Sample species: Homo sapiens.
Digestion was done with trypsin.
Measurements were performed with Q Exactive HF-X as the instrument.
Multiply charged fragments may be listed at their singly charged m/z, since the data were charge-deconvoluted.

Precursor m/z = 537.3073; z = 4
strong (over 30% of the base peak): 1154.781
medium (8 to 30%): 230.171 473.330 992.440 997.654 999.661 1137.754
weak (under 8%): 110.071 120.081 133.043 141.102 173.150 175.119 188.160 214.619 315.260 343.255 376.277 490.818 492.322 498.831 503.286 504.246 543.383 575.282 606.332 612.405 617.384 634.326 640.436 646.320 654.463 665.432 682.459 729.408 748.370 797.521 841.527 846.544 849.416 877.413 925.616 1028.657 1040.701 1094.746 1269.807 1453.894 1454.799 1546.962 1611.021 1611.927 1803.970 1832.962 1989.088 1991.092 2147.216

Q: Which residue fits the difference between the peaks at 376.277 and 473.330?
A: The peaks are 97.053 apart, matching proline (P) with residue mass 97.053.

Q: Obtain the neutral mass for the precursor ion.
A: 2145.200 Da, where the mass equals 4 times (m/z − 1.00728).

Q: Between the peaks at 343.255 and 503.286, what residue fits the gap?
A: The gap is 160.031, which matches cysteine (C) with carbamidomethylation, residue mass 160.031.

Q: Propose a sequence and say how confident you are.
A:
1. [TMT6plex]-IC[Carbamidomethyl]MNEDPAK[TMT6plex]RPK[TMT6plex] [0.99]

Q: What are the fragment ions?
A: immonium C(cam) (133.043), tag ion (230.171), a1 (315.260), b1 (343.255), y1 (376.277), y2 (473.330), b2 (503.286), a3 (606.332), y3-NH3 (612.405), b3 (634.326), internal PAK[TMT6plex]R (682.459), b4 (748.370), a5 (849.416), b5 (877.413), b6 (992.440), y5-NH3 (1040.701), y6-NH3 (1137.754), y6 (1154.781), y7 (1269.807), y11 (1803.970)

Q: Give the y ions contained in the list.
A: y1, y2, y6, y7 and y11.

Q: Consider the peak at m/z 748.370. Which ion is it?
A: The peak at m/z 748.370 comes from b4, that is, the first 4 residues (ICMN), charge 1+.

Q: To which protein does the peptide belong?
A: Scaffold protein ILK (ILK, Q13418), residues 427 to 438.

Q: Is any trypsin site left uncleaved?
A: The peptide has 1, after K9.